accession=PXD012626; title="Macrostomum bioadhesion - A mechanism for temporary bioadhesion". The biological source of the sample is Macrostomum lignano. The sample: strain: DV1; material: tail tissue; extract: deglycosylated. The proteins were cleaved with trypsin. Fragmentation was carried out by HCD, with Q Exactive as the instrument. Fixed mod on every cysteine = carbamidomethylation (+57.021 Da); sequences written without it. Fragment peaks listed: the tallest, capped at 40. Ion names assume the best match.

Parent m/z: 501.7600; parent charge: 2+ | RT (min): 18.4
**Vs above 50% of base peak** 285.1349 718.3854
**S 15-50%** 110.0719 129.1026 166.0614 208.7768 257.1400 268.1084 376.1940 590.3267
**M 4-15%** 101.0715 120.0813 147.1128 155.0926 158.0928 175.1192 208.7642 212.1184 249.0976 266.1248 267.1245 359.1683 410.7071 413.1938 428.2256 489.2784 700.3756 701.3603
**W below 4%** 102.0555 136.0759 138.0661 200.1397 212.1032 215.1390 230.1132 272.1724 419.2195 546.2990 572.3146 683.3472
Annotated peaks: Q immonium 101.0715 | H immonium 110.0719 | F immonium 120.0813 | y1-NH3 158.0928 | y1 175.1192 | internal-QT-H2O 212.1032 | internal-TI 215.1390 | internal-QT 230.1132 | a2 257.1400 | internal-HQ 266.1248 | b2-H2O 267.1245 | b2 285.1349 | y4-NH3 359.1683 | y4 376.1940 | b3 413.1938 | y8-H2O++ 419.2195 | y8++ 428.2256 | y5 489.2784 | y6-H2O 572.3146 | y6 590.3267 | y7-H2O 700.3756 | y7-NH3 701.3603 | y7 718.3854
Candidate sequences:
1) FHQTIGGSR (prob. 99%)
Modified residues: none
Molecular formula: C43H67N15O13
Theoretical neutral mass: 1001.5043 Da
Precursor mass error: +1.2 ppm
Bonds covered: 6 of 8
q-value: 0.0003
Measured neutral mass: 1001.505 Da
Stretches of unproven order: G6-S8